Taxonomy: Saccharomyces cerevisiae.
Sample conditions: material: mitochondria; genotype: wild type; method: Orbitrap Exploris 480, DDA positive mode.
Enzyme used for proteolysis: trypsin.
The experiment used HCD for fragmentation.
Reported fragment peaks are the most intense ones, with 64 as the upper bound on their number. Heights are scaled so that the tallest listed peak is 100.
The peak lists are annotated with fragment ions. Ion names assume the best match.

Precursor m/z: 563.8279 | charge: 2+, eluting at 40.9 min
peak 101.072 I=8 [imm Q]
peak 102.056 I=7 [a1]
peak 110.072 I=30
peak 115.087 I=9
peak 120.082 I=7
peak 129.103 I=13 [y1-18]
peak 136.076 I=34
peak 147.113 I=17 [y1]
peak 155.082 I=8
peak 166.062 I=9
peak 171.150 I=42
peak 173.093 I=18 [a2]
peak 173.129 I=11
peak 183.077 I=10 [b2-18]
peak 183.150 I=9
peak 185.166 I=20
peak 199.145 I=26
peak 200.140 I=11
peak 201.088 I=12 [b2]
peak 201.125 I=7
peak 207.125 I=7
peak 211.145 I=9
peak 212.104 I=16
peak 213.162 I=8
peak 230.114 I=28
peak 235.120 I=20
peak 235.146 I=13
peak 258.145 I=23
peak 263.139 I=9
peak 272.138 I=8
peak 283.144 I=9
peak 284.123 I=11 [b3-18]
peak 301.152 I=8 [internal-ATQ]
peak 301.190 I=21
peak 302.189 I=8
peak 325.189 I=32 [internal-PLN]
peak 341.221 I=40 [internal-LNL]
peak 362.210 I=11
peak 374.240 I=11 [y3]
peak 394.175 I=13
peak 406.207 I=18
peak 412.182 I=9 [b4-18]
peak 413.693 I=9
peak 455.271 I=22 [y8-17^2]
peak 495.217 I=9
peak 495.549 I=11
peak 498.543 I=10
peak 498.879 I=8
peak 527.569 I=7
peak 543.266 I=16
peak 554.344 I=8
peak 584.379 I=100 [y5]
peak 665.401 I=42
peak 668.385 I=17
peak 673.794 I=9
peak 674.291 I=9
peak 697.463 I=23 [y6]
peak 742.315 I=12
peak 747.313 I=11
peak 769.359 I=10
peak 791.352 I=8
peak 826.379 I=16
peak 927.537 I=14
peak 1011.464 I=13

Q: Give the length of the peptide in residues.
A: 10 residues long.

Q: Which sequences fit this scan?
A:
1. EATQIPLNLK	confident, 99%
Probably co-isolated: SGLVLSLPHGYDGQGPEHSSGR [z=4] - 258.145 (b3); 406.207 (y4); 543.266 (y5); 769.359 (y7); 826.379 (y8); 1011.464 (y10)